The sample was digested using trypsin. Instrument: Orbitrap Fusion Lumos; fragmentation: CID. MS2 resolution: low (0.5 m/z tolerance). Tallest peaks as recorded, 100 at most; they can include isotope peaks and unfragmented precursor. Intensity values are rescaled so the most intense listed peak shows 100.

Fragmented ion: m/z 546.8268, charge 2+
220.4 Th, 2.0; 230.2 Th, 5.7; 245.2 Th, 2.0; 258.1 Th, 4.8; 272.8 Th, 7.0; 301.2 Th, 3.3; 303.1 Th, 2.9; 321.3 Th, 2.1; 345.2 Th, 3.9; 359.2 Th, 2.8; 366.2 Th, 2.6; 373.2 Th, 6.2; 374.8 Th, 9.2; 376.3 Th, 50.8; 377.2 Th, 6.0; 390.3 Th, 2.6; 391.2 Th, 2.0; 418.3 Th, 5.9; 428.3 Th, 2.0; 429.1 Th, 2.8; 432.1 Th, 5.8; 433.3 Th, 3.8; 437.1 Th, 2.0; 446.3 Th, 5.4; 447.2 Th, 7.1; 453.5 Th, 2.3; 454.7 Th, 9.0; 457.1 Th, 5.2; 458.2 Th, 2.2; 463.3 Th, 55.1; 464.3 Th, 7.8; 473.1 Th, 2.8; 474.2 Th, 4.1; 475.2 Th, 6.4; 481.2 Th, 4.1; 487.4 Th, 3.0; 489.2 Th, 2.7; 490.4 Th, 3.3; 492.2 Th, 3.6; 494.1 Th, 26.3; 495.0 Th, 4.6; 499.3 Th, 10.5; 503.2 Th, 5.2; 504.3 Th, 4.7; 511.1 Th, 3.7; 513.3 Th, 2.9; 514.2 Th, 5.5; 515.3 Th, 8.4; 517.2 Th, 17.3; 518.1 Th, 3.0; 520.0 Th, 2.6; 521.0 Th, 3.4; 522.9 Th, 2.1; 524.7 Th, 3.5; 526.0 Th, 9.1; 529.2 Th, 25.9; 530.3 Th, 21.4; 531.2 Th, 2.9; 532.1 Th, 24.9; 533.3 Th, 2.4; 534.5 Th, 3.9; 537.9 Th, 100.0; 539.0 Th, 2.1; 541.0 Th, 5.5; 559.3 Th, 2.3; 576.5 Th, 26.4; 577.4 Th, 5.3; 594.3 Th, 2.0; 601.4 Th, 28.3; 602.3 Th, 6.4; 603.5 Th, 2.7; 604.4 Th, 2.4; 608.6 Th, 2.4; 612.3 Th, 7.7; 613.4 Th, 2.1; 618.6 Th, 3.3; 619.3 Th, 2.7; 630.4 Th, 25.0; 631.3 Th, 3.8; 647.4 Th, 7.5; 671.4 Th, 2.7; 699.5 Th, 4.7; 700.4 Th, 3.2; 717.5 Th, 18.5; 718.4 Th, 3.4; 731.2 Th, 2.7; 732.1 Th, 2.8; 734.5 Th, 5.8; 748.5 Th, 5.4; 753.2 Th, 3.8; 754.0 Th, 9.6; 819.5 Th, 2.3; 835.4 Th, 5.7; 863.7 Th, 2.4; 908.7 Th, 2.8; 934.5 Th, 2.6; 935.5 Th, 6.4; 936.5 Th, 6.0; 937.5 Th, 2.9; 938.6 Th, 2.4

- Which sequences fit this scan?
  #1 AISSSAISK(+229.16), probability 99%

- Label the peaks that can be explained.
  y1 376.3
y2 463.3
y3 576.5
y4 647.4
y5 734.5
y7²⁺ 454.7
b6 517.2
b7 630.4
b5-H2O 428.3
b6-H2O 499.3
b7-H2O 612.3
b8-H2O 699.5
b8 or y5-NH3 717.5
parent-H2O²⁺ 537.9
y1+i 377.2
y2+i 464.3
b6+i 518.1
y3+i 577.4
b7-H2O+i 613.4
b7+i 631.3

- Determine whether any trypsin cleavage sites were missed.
  None present.